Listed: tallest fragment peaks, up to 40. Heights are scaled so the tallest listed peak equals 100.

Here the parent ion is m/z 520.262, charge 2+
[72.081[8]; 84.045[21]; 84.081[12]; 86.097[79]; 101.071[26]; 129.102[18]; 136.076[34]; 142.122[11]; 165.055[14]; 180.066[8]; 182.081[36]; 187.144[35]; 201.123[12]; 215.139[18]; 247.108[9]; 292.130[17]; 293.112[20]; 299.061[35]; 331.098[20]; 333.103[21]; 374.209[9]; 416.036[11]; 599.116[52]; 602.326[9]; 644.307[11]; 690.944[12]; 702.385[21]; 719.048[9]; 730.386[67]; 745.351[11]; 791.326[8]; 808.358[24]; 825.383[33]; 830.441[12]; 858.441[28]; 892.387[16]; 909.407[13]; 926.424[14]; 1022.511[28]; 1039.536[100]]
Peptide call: LTSRGSQQY
Reliability: 99%
Molecular formula: C43H70N14O16
Monoisotopic mass: 1038.5094 Da
Backbone bonds with an ion: 5 of 8
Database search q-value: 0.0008
Residues the ladder does not order: S3-S6
Peak labels:
  84.045 Imm-Q-NH3
  86.097 Imm-L/I
  101.071 Imm-Q
  136.076 Imm-Y
  182.081 y1
  187.144 a2
  215.139 b2
  292.130 y2-H2O
  293.112 y2-NH3
  602.326 b6
  702.385 a7
  730.386 b7
  808.358 y7-NH3
  825.383 y7
  830.441 a8
  858.441 b8
  909.407 y8-NH3
  926.424 y8

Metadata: Sample organism: Homo sapiens. Conditions of this sample: extract: MHC class I immunoprecipitated peptides. Note that the peptides were measured with no protease digestion. Instrument for these spectra: orbitrap.